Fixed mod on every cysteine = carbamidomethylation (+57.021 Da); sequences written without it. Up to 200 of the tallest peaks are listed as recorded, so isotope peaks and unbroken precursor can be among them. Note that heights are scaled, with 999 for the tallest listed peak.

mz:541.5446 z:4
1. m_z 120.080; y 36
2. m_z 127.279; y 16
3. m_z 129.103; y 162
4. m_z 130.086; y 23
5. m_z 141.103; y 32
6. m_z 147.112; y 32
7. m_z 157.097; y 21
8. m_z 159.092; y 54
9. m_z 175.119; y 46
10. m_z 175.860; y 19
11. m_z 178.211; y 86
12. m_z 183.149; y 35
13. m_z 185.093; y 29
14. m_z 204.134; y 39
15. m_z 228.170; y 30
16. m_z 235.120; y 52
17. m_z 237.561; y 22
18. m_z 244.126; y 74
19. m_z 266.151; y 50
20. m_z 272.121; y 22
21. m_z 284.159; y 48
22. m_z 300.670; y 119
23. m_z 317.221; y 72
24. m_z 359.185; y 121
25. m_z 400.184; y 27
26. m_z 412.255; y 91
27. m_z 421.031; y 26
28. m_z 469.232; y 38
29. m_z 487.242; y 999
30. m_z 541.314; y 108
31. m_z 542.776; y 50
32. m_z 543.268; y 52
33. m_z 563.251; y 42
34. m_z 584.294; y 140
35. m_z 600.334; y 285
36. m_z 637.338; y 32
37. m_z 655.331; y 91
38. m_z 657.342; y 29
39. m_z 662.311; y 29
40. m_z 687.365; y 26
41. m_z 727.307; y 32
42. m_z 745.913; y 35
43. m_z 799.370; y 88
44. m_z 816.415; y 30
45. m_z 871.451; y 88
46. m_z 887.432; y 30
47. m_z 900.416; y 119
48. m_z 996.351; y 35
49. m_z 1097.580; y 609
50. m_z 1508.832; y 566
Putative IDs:
#1 RW(+15.99)QPAPSVKPIAESPGELGK, likely
Ions assigned: y1-H2O (129.103) | y1-NH3 (130.086) | y1 (147.112) | int. PS-CO (157.097) | immonium W (159.092) | int. PS (185.093) | y2 (204.134) | int. VK (228.170) | b3-H2O 2+ (235.120) | b3 2+ (244.126) | int. PAP (266.151) | int. PSV (284.159) | y6 2+ (300.670) | y3 (317.221) | b2 (359.185) | int. PSVK (412.255) | b3-H2O (469.232) | b3 (487.242) | b4 (584.294) | y6 (600.334) | b5 (655.331) | y7 (687.365) | y15-H2O 2+ (745.913) | y8 (816.415) | y11 (1097.580) | y15 (1508.832)

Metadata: The study's record names Spodoptera frugiperda and Trichoplusia ni. Enzyme: trypsin. Charge deconvolution was applied to those fragments whose charge was readable.